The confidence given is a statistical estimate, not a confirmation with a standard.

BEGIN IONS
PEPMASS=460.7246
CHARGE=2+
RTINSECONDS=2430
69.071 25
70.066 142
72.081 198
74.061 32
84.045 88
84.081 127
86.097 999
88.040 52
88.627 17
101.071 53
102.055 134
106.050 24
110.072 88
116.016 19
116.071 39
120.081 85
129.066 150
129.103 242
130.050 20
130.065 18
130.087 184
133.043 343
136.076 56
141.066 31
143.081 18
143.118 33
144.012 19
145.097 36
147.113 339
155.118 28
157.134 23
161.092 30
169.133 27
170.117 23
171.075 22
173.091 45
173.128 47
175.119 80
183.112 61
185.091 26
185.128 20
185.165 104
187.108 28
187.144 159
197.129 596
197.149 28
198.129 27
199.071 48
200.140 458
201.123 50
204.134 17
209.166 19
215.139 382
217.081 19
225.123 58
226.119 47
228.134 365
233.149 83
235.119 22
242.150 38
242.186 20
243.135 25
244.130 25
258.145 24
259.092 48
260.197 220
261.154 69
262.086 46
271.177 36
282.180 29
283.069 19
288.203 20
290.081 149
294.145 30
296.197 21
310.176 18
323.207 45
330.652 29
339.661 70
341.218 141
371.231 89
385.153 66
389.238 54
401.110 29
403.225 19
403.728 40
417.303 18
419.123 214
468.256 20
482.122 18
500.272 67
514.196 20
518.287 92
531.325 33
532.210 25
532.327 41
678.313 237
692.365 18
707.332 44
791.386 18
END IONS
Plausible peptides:
1. EIC[+57.0215]EELK: 99%
Explained intensity: 47%
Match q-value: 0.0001
Residues the ladder does not order: none
Peak labels:
immonium E-H2O: 84.045
immonium K-NH3: 84.081
immonium L/I: 86.097
a1: 102.055
y1-H2O: 129.103
y1-NH3: 130.087
immonium C(cam): 133.043
y1: 147.113
a2: 215.139
b2-H2O: 225.123
y2-H2O: 242.186
b2: 243.135
y2: 260.197
y5-H2O^2: 330.652
y5^2: 339.661
y3-H2O: 371.231
b3-H2O: 385.153
y3: 389.238
C[+57.0215]EE-H2O internal: 401.110
C[+57.0215]EE internal: 419.123
y4-H2O: 500.272
b4-H2O: 514.196
y4: 518.287
b4: 532.210
y5: 678.313
y6: 791.386

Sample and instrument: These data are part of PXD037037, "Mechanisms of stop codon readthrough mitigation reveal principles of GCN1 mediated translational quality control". The study's record names Caenorhabditis elegans and Homo sapiens. Peptides were generated by digestion with trypsin. Mass spectrometer Q Exactive HF, fragmentation HCD.